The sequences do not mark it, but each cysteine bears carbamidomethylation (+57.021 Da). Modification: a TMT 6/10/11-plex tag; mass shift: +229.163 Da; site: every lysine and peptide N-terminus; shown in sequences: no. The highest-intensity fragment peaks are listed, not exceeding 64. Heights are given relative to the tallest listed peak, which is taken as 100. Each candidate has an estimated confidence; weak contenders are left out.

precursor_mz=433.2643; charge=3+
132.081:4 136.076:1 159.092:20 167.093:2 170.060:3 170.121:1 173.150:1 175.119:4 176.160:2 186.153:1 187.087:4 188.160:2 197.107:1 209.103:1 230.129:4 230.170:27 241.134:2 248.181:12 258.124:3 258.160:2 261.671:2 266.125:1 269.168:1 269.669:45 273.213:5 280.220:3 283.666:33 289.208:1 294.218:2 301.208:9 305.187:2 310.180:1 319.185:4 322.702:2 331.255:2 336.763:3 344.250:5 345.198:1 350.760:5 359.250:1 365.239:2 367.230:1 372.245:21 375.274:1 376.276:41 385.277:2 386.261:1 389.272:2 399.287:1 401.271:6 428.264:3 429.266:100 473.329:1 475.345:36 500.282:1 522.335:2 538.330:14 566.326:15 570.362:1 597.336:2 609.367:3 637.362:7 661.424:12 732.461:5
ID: AAGHAWVK
Confidence: 0.99
Mods: only the fixed ones
Calculated mass: 1296.7708 Da
Error: +0.2 ppm
Cleavages seen: 7 of 7
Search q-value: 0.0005
Observed mass: 1296.771 Da
Order not fixed by the main ion series: none
Peak identities: 159.092: immonium W, 209.103: int(HA), 230.129: int(AW-CO), 230.170: whole tag, 258.124: int(AW), 266.125: int(AGH), 273.213: a(1)+, 283.666: b(4)++, 301.208: b(1)+, 310.180: b(5)-H2O++, 319.185: b(5)++, 322.702: y(3)-NH3++, 344.250: a(2)+, 359.250: y(1)-NH3+, 372.245: b(2)+, 376.276: y(1)+, 401.271: a(3)+, 429.266: b(3)+, 475.345: y(2)+, 538.330: a(4)+, 566.326: b(4)+, 609.367: a(5)+, 637.362: b(5)+, 661.424: y(3)+, 732.461: y(4)+

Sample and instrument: The sample was taken from Rattus norvegicus. Experimental condition: material: whole brain. Cleavage enzyme: trypsin. Tandem mass spectra were obtained on Orbitrap Fusion by means of HCD fragmentation.